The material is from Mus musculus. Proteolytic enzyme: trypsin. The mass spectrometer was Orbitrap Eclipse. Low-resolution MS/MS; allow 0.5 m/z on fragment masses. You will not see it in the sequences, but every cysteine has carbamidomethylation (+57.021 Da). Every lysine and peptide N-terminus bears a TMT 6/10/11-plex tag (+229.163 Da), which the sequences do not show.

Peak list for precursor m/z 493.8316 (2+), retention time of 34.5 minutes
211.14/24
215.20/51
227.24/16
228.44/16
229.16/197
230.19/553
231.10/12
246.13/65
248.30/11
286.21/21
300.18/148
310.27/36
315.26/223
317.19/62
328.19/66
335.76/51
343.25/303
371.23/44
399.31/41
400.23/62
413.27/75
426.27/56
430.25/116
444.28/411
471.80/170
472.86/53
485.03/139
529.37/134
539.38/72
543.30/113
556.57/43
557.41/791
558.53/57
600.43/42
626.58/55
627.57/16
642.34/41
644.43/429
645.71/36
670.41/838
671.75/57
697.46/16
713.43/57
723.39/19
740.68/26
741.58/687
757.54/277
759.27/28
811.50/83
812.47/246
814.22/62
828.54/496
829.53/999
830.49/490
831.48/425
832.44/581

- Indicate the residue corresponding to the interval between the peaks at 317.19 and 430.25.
  Observed difference: 113.06. Matching residue: leucine or isoleucine (L/I). Residue mass: 113.08.

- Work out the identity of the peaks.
  246.13 y2, 317.19 y3, 430.25 y4, 543.30 y5, 644.43 y6, 343.25 b1, 444.28 b2, 557.41 b3, 670.41 b4, 741.58 b5, 812.47 b6, 229.16 y2-NH3, 300.18 y3-NH3, 413.27 y4-NH3, 426.27 b2-H2O, 539.38 b3-H2O, 315.26 a1, 529.37 a3, 485.03 p-H2O^2, 558.53 b3 isotope

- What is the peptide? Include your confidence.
  1) LTILAAR (high, 99%)

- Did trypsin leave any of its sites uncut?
  Missed cleavages: none.